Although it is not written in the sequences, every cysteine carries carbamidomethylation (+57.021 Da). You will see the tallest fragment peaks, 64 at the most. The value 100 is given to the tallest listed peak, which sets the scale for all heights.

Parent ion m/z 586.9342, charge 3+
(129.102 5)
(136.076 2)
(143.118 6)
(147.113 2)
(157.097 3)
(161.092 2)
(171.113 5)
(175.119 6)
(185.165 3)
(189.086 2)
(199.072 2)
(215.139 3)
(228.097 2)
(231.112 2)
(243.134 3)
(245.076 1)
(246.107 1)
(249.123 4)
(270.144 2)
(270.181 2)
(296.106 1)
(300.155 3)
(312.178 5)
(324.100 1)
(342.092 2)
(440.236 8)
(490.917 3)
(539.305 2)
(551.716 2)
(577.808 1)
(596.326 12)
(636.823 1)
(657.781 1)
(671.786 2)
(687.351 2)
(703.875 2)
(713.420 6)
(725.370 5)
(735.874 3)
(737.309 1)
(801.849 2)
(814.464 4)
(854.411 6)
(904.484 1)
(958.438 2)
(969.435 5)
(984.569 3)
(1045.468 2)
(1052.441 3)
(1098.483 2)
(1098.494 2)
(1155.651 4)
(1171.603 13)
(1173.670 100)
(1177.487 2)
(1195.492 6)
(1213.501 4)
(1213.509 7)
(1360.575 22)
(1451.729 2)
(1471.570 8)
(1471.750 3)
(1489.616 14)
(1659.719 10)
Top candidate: VGIEFS[Formyl]EDEEGVQHR, probability 0.90
Error: -2.8 ppm
Share of listed intensity explained: 36%
Backbone bonds with an ion: 14 of 14
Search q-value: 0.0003
Precursor neutral mass: 1757.781 Da
Order taken from the database: none
Ion assignments: 175.119 -> y1, 312.178 -> y2, 440.236 -> y3, 539.305 -> y4, 596.326 -> y5, 725.370 -> y6, 854.411 -> y7, 969.435 -> y8, 1098.483 -> y9, 1213.509 -> y10, 1360.575 -> y11, 1489.616 -> y12, 801.849 -> y13^2, 1659.719 -> y14, 157.097 -> b2, 270.181 -> b3, 1195.492 -> y10-18, 671.786 -> y11-18^2, 129.102 -> a2, 300.155 -> int GIE

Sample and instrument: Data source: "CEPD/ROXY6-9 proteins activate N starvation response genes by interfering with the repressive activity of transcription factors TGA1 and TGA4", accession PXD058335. The sample analysed here came from Arabidopsis thaliana. Conditions of this sample: strain: Col-0; material: root; treatment: biotin 150 µM, 1 h; extract: streptavidin pull-down of biotinylated proteins. Protein cleavage by trypsin. MS used: Q Exactive HF. Processing: isotope clusters collapsed and converted to charge 1; other peaks left as measured.